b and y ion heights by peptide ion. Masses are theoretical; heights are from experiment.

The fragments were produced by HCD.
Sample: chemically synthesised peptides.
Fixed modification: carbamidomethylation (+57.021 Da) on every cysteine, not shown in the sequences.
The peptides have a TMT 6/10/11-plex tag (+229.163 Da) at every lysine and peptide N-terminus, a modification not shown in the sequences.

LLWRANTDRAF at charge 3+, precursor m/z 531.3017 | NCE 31
• (166.0863, 3401) "y1"
• (237.1234, 1500) "y2"
• (343.2543, 1600) "b1"
• (393.2245, 5097) "y3"
• (399.7630, 3501) "b4(2+)"
• (435.2816, 600) "b5(2+)"
• (456.3383, 5097) "b2"
• (492.3030, 1200) "b6(2+)"
• (508.2514, 1400) "y4"
• (542.8269, 1300) "b7(2+)"
• (568.7834, 600) "y9(2+)"
• (600.3403, 9999) "b8(2+)"
• (609.2991, 1300) "y5"
• (625.3254, 2400) "y10(2+)"
• (642.4177, 1600) "b3"
• (723.3420, 2099) "y6"
• (794.3792, 3200) "y7"

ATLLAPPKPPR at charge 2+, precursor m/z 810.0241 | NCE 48
• (175.1190, 2500) "y1"
• (272.1717, 600) "y2"
• (301.2073, 7201) "b1"
• (369.2245, 3401) "y3"
• (402.2550, 9999) "b2"
• (412.2712, 300) "y5(2+)"
• (515.3391, 7099) "b3"
• (628.4232, 3899) "b4"
• (699.4603, 1700) "b5"
• (726.4824, 400) "y4"
• (823.5352, 900) "y5"
• (920.5879, 2500) "y6"
• (991.6250, 800) "y7"
• (1104.7091, 500) "y8"
• (1217.7931, 500) "y9"
• (1318.8408, 300) "y10"

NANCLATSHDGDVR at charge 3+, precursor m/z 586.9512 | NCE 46
• (175.1190, 2900) "y1"
• (274.1874, 9999) "y2"
• (344.2131, 2800) "b1"
• (349.6645, 200) "y6(2+)"
• (415.2502, 3200) "b2"
• (446.2358, 1400) "y4"
• (529.2932, 5800) "b3"
• (561.2627, 900) "y5"
• (689.3239, 3200) "b4"
• (698.3217, 400) "y6"
• (785.3536, 500) "y7"
• (802.4079, 800) "b5"
• (873.4450, 400) "b6"
• (886.4013, 400) "y8"
• (957.4385, 300) "y9"